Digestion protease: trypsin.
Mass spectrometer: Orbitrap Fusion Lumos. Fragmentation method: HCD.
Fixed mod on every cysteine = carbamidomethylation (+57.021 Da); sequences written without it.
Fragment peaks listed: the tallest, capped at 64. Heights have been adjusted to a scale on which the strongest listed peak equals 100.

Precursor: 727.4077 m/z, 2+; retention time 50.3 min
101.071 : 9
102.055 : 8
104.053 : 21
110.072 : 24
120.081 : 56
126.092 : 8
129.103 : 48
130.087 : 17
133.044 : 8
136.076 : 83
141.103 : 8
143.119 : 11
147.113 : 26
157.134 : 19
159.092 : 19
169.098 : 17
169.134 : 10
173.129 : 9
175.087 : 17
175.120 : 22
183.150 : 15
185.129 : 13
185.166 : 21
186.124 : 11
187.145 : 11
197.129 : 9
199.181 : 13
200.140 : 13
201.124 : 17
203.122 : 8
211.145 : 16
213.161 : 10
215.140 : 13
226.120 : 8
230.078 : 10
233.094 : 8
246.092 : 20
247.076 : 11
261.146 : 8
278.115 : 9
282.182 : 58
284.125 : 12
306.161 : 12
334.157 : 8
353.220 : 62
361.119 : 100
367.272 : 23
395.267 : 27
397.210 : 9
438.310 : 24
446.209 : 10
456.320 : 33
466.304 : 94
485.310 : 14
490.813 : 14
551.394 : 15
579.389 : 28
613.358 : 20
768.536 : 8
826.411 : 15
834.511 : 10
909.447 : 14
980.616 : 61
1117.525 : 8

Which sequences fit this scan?
MNDLPDALKPLVK - very high, 99%

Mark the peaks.
361.119 b3 | 980.616 y9 | 129.103 y1-H2O | 456.320 y4 | 147.113 y1 | 438.310 y4-H2O | 104.053 imm M | 246.092 b2 | 130.087 y1-NH3 | 490.813 y9++ | 284.125 int PDA | 397.210 int LPDA | 768.536 y7

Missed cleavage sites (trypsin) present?
Missed cleavages: none.

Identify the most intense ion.
The ion at m/z 361.119 is b3, corresponding to the first 3 residues (MND), charge 1+.

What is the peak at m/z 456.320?
m/z 456.320 is labelled y4, which refers to the last 4 residues (PLVK), charge 1+.

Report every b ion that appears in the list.
b2 and b3.